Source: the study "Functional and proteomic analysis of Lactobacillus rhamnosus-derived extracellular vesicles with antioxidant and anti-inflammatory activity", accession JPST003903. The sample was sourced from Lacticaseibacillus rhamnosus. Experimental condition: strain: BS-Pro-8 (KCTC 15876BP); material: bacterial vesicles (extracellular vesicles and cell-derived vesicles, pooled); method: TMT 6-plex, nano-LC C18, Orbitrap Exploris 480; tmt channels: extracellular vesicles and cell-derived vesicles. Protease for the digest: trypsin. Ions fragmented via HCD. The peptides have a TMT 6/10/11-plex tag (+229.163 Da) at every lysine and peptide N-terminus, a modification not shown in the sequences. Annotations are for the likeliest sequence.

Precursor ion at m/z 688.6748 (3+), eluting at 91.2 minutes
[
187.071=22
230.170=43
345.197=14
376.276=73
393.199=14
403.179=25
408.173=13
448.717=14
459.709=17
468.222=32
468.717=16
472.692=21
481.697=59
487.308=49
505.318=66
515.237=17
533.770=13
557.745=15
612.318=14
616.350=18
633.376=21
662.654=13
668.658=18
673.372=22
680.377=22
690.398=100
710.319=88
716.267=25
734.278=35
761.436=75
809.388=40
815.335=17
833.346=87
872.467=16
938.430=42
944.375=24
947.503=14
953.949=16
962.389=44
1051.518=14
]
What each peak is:
* 376.276 = y1
* 505.318 = y2
* 633.376 = y3
* 690.398 = y4
* 761.436 = y5
* 345.197 = b1
* 710.319 = b4
* 809.388 = b5
* 938.430 = b6
* 1051.518 = b7
* 487.308 = y2-H2O
* 616.350 = y3-NH3
* 673.372 = y4-NH3
* 230.170 = intact tag
Suggested sequence: DSYDVELTEAGQEK plus a sodium ion in place of a proton (+21.982 Da), site not determined
Confidence: very likely, 90%
Competing matches: none found
Species: Lacticaseibacillus rhamnosus